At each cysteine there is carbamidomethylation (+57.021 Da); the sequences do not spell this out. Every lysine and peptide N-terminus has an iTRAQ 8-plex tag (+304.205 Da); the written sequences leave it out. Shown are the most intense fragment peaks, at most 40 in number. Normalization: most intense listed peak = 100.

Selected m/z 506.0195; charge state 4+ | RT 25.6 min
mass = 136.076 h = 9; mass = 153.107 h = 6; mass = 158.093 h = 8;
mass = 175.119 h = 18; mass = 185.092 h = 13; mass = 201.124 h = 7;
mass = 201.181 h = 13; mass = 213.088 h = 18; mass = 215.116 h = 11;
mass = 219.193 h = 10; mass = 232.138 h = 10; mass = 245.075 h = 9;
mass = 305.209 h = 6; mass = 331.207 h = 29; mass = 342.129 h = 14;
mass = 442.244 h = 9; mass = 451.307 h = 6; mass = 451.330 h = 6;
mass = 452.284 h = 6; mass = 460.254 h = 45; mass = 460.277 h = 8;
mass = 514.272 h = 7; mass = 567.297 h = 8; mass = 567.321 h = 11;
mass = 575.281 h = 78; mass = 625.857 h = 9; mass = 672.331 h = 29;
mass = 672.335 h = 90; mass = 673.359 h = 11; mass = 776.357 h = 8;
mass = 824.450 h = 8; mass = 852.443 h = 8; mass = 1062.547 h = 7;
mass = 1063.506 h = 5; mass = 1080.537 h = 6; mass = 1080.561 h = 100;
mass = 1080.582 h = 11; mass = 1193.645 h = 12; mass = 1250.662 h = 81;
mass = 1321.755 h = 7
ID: FDREIDIGVPDEVGR
Chance of being right: 0.99
Molecular formula: C81[13C]7H141N24[15N]O29; Precursor error: -2.1 ppm; Share of listed intensity explained: 69%; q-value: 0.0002; Stretches of unproven order: R3-E4, I5-D6
Fragment ions: 1080.561 = b6, 1250.662 = b8, 575.281 = y5, 460.254 = y4, 331.207 = y3, 672.331 = y6, 213.088 = PD internal, 175.119 = y1, 342.129 = PDE internal, 185.092 = PD-CO internal, 1193.645 = b7, 215.116 = y2-NH3, 232.138 = y2, 442.244 = y4-H2O, 245.075 = DE internal, 158.093 = y1-NH3, 824.450 = a4, 852.443 = b4, 567.297 = b2, 1062.547 = b6-H2O, 452.284 = b1

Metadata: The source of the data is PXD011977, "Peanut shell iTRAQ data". Sample organism: Arachis hypogaea. Conditions of this sample: run type: fraction series; material: shell; extract: high-pH reversed-phase peptide fraction; itraq channels: mixed treatment conditions. The peptides result from digestion with trypsin. MS/MS acquired on TripleTOF 5600.